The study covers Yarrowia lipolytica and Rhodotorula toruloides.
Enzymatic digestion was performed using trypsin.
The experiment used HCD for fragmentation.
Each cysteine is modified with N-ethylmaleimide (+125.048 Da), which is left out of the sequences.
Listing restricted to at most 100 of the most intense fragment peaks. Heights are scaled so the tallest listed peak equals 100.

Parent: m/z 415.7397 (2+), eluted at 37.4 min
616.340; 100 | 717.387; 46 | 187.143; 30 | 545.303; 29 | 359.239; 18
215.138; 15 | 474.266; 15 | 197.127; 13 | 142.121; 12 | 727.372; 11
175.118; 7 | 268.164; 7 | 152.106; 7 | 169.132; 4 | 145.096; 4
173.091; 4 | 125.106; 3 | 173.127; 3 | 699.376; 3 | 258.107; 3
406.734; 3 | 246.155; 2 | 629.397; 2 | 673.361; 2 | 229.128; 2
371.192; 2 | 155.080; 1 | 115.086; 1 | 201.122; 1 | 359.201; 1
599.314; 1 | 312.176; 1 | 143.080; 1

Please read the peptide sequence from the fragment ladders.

The neutral mass calculated from the precursor m/z 415.7397 and charge 2+ is 829.465 Da.

y ladder (C-terminus first), start = water + proton (19.018):
y1 175.118: +156.100 = R
y2 246.155: +71.037 = A
y3 359.239: +113.084 = L/I
y4 474.266: +115.027 = D
y5 545.303: +71.037 = A
y6 616.340: +71.037 = A
y7 717.387: +101.047 = T
Interval from the last y ion to the full peptide (MH+): 113.09 = L/I

Matched to LTAADLAR, 829.466 Da calc. The masses do not tell L from I, so that choice is not read from the ladders.

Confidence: almost certain, 99%
What each peak is:
* 616.34 = y_6
* 717.39 = y_7
* 187.14 = a_2
* 545.30 = y_5
* 359.24 = y_3
* 215.14 = b_2
* 474.27 = y_4
* 197.13 = b_2-H2O
* 175.12 = y_1
* 268.16 = b_3-H2O
* 145.10 = TA-CO internal
* 173.09 = TA internal
* 699.38 = y_7-H2O
* 258.11 = AAD internal
* 406.73 = parent-H2O++
* 246.16 = y_2
* 229.13 = y_2-NH3
* 371.19 = AADL internal
* 155.08 = TA-H2O internal
* 115.09 = AA-CO internal
* 359.20 = y_7++
* 599.31 = y_6-NH3
* 143.08 = AA internal